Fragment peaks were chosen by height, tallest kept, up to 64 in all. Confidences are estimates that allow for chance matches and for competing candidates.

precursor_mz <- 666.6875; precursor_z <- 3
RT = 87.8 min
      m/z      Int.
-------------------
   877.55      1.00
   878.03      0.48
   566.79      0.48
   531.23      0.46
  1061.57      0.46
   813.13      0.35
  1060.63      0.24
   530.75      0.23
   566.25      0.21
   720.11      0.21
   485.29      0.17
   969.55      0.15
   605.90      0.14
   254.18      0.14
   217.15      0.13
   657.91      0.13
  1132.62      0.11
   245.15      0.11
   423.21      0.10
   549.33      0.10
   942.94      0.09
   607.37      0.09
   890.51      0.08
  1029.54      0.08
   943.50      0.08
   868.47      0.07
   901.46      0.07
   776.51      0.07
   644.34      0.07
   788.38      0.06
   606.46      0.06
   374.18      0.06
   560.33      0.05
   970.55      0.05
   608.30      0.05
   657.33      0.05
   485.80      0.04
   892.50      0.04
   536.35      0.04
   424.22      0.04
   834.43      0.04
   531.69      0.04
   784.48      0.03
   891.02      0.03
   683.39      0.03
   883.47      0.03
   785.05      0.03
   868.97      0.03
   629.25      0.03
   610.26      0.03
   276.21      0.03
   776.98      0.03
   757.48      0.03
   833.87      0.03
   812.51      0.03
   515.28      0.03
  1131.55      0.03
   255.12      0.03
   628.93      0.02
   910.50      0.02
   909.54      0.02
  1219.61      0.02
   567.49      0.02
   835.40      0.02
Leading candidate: LMEGELDLKPDLGVNVQK [firm, 99%]
PTMs: none
Chemical formula: C87H148N22O29S
Theoretical neutral mass: 1997.0503 Da
Mass error: -4.8 ppm
Matched intensity: 40%
Protein: Uncharacterized protein (AB1Y20_000018, A0AB34K4N4)
Fragment matches: 217.15 is a2, 245.15 is b2, 485.29 is y9++, 515.28 is b9++, 549.33 is y10++, 560.33 is b5, 605.90 is y11++, 644.34 is y6, 720.11 is y13++, 757.48 is y7, 784.48 is y14++, 788.38 is b7, 813.13 is y15++ or b15++, 877.55 is y16++, 883.47 is b8-H2O, 901.46 is b8, 942.94 is y17++, 969.55 is y9, 970.55 is y9 M+1, 1029.54 is b9

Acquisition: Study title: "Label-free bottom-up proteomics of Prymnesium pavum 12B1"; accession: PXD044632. organism=Prymnesium parvum. Conditions of this sample: strain: 12B1; material: lyophilized cell pellet; extract: tryptic peptides (urea/SDS lysate). Enzymatic digestion was performed using trypsin. Fragmentation: CID; instrument: Orbitrap Fusion. Fragment masses are of low resolution, good to about 0.5 m/z.